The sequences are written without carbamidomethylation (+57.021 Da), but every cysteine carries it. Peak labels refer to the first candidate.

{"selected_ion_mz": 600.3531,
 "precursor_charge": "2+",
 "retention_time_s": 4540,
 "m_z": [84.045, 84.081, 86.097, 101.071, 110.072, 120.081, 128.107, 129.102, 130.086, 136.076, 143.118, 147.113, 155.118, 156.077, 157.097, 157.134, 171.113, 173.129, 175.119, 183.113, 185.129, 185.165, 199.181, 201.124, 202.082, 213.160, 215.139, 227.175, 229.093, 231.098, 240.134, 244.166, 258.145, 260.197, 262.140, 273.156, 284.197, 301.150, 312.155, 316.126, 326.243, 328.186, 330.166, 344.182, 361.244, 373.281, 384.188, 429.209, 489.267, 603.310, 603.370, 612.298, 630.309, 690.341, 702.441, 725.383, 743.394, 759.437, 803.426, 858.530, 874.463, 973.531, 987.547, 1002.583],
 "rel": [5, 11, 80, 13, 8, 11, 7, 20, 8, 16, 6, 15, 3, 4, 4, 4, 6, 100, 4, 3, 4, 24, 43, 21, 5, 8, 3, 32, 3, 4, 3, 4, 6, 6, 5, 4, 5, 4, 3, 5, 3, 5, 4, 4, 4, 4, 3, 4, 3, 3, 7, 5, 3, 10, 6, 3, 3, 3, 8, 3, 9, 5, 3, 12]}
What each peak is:
  147.113 y1+ +K
  262.140 y2+ +D
  489.267 y4+ +NL
  603.310 y5+ +N
  690.341 y6+ +S
  803.426 y7+ +L
  874.463 y8+ +A
  973.531 y9+ +V
  227.175 b2+ +LL
  326.243 b3+ +V
  129.102 y1-H2O+
  130.086 y1-NH3+
  199.181 a2+
  284.197 internal-LVA
  316.126 internal-SNN
  429.209 internal-LSNN
  84.081 imm(K-NH3)
  86.097 imm(L/I)
Proposed peptide: LLVALSNNLDK, probability 99%
PTMs: none
Chemical formula: C53H94N14O17
Monoisotopic mass: 1198.6921 Da
Share of listed intensity explained: 42%
Bonds covered: 8 of 10
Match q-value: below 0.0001
Order not shown by the fragments: N8-L9

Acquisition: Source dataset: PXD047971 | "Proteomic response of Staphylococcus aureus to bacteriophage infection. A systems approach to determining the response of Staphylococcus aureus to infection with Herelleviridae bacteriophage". The sample derives from Staphylococcus aureus. Cells were lysed with lysostaphin and deoxycholate, reduced with TCEP, alkylated with chloroacetamide, precipitated with chloroform-methanol, digested with trypsin and desalted on C18. Analysis was by nanoLC reversed-phase C18 on a Q Exactive HF-X with nano-ESI. Sample conditions: strain: SA191REV (sequence type 239); material: cells; medium: LB. Cleaved with trypsin.